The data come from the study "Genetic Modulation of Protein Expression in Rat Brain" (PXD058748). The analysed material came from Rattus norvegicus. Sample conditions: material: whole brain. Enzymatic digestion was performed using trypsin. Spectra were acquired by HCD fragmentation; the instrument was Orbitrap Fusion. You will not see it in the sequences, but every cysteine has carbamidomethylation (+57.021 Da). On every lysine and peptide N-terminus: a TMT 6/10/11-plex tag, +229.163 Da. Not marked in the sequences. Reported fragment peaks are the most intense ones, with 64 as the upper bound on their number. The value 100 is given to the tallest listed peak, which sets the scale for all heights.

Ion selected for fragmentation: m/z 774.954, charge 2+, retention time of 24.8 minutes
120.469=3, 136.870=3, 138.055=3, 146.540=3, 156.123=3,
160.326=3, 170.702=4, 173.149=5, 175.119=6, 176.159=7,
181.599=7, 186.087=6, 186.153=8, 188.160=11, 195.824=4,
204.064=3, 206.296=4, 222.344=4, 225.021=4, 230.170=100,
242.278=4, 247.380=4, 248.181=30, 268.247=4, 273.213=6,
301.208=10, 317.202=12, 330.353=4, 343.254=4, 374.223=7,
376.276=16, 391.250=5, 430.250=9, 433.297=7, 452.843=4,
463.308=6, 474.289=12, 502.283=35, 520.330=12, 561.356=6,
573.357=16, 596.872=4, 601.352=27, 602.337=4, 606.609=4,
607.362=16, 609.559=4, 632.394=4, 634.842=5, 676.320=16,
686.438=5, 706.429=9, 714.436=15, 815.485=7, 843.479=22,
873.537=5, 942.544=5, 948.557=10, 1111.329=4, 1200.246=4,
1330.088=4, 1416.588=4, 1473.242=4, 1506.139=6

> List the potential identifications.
{"SGQVLEVSGSK": 0.99}

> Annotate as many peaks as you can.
[(230.170, "whole tag"), (502.283, "b3"), (601.352, "b4"), (843.479, "b6"), (573.357, "a4"), (376.276, "y1"), (607.362, "y4"), (714.436, "b5"), (317.202, "b1"), (474.289, "a3"), (520.330, "y3"), (948.557, "y7"), (706.429, "y5"), (374.223, "b2"), (815.485, "a6"), (463.308, "y2"), (942.544, "b7"), (686.438, "a5")]

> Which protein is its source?
V-type proton ATPase subunit B, brain isoform (Atp6v1b2, P62815), residues 83 to 93.

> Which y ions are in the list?
y1, y2, y3, y4, y5 and y7.

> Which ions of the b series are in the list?
b1, b2, b3, b4, b5, b6 and b7.